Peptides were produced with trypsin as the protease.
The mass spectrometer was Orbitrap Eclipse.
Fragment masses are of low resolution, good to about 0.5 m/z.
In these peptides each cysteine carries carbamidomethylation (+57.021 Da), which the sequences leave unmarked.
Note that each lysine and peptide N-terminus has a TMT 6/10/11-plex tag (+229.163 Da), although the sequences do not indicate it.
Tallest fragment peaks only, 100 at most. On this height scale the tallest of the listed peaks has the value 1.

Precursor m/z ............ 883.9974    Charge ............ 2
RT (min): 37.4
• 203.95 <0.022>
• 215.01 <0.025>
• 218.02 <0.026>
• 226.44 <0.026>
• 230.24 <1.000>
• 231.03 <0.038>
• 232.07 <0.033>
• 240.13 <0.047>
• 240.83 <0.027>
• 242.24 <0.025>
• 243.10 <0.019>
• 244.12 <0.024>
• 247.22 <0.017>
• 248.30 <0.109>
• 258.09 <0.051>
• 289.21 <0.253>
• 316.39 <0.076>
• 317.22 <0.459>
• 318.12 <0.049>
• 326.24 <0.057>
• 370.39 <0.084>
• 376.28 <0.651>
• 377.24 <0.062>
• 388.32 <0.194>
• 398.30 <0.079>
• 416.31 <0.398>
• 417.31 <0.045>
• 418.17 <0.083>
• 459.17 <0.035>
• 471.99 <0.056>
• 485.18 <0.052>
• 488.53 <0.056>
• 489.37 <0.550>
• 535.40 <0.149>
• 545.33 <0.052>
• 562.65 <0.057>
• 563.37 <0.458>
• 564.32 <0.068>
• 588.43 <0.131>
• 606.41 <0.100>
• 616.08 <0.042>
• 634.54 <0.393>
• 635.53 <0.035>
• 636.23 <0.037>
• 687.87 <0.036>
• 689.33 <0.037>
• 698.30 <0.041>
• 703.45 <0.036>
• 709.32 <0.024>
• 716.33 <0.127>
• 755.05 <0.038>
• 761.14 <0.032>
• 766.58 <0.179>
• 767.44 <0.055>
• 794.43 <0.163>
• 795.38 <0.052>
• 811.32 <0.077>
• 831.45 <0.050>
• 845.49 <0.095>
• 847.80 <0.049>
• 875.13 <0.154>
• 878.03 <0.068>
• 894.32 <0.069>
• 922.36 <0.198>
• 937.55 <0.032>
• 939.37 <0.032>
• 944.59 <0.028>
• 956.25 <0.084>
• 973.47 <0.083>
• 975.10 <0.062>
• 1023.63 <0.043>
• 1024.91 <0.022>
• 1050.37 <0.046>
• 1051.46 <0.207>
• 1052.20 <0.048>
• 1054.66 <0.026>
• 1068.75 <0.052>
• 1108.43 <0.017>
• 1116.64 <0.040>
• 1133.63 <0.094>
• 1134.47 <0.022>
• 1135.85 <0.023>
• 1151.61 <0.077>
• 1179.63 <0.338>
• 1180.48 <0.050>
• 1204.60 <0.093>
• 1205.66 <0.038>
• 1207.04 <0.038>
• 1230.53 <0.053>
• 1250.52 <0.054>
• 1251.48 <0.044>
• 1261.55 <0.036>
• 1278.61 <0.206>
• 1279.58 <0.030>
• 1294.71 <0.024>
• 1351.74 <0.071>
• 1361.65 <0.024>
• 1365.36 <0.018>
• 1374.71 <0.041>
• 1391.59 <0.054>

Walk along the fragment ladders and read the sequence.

Precursor m/z 883.9974 at 2+ works out to 1765.980 Da neutral mass.

y-ion series, C-terminus onward, starting at 19.018 (water plus a proton):
y1 376.28: +357.26 = K(+229.16)
y2 489.37: +113.09 = L/I
y3 588.43: +99.06 = V
y4 716.33: +127.90 = Q
y5 845.49: +129.16 = E
y6 973.47: +127.98 = Q
y7 1133.63: +160.16 = C(+57.02)
y8 1204.60: +70.97 = A
y9 1351.74: +147.14 = F
What remains between the final y ion and the whole peptide (MH+)? 415.25 = a mass that would fit W, or A + D, or E + G, or S + V, after taking off the terminal +229.16

The b ions, taken from the N-terminus, build up from a proton (1.007):
b1 317.22: +316.21 = S with the terminal +229.16
b2 416.31: +99.09 = V
b3 563.37: +147.06 = F
b4 634.54: +71.17 = A
b5 794.43: +159.89 = C(+57.02)
b6 922.36: +127.93 = Q
b7 1051.46: +129.10 = E
b8 1179.63: +128.17 = Q
b9 1278.61: +98.98 = V
(MH+ - H2O) less the final b ion: 470.37 = a mass that would fit K(+229.16) + L/I

We match the spectrum to SVFACQEQVLK, calculated mass 1765.980 Da. The masses do not tell L from I, so that choice is not read from the ladders.

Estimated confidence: 99%
Fragment assignments: a1 289.21, b1 317.22, y1 376.28, y1 iso1 377.24, a2 388.32, b2-18 398.30, b2 416.31, b2 iso1 417.31, y2 489.37, a3 535.40, b3-18 545.33, b3 563.37, b3 iso1 564.32, y3 588.43, a4 606.41, b4 634.54, b4 iso1 635.53, y4 716.33, b5 794.43, b5 iso1 795.38, y5 845.49, prec-18^2+ 875.13, b6 922.36, y6 973.47, b7 1051.46, y7-17 1116.64, y7 1133.63, y7 iso1 1134.47, a8 1151.61, b8 1179.63, b8 iso1 1180.48, y8 1204.60, y8 iso1 1205.66, b9-17 1261.55, b9 1278.61, b9 iso1 1279.58, y9 1351.74, b10-17 1374.71